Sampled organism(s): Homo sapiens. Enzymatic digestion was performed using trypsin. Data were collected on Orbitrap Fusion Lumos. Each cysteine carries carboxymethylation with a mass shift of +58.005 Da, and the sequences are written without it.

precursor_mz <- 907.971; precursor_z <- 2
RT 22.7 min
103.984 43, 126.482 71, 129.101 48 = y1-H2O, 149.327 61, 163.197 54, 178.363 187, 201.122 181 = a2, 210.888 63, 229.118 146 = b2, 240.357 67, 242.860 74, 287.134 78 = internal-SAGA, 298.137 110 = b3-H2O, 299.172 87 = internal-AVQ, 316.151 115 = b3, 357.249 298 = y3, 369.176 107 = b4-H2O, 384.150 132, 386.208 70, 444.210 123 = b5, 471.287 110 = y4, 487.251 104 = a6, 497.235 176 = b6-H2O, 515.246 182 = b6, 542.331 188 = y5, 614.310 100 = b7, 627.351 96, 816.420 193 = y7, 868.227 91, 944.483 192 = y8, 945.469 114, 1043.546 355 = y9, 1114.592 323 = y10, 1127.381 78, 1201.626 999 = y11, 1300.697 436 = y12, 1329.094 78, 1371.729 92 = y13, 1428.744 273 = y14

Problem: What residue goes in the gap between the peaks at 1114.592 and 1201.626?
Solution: Spacing 87.034 -> serine (S), residue mass 87.032.

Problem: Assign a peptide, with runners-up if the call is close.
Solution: DLSAGAVSAVQCIANPIK
Chance of being right: 0.99

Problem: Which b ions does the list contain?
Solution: b2, b3, b5, b6 and b7.

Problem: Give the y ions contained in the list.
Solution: y3, y4, y5, y7, y8, y9, y10, y11, y12, y13 and y14.

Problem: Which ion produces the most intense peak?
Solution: You are looking at y11 at m/z 1201.626, which corresponds to the last 11 residues (SAVQCIANPIK), charge 1+.